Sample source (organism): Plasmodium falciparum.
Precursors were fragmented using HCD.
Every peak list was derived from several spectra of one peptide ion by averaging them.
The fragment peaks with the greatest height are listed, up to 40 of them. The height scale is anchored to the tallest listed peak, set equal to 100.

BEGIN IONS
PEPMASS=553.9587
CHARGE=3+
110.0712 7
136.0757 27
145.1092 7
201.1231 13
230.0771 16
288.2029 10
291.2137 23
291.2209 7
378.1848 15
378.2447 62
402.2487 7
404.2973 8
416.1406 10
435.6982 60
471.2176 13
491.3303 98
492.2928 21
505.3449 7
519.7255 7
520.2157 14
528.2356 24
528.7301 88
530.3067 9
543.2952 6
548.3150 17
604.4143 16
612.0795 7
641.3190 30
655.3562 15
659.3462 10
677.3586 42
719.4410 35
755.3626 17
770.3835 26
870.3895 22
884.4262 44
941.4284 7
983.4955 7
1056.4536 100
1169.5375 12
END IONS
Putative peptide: [iTRAQ4plex]-HDMINDADILSK[iTRAQ4plex]
Confidence in the match: near certain, 99%
Elemental formula: C65[13C]6H118N18[15N]2O23S | Intensity explained: 72% | Residues the ladder does not order: H1-M3
Fragment ions:
  110.0712 imm. H
  145.1092 cleaved tag
  201.1231 int(LS)
  230.0771 int(ND)
  291.2137 y1
  378.1848 b5++
  378.2447 y2
  416.1406 int(NDAD)
  435.6982 b6++
  471.2176 b7++
  491.3303 y3
  519.7255 b8-H2O++
  520.2157 b8-NH3++
  528.2356 b3
  528.7301 b8++
  604.4143 y4
  641.3190 b4
  719.4410 y5
  755.3626 b5
  870.3895 b6
  941.4284 b7
  1056.4536 b8
  1169.5375 b9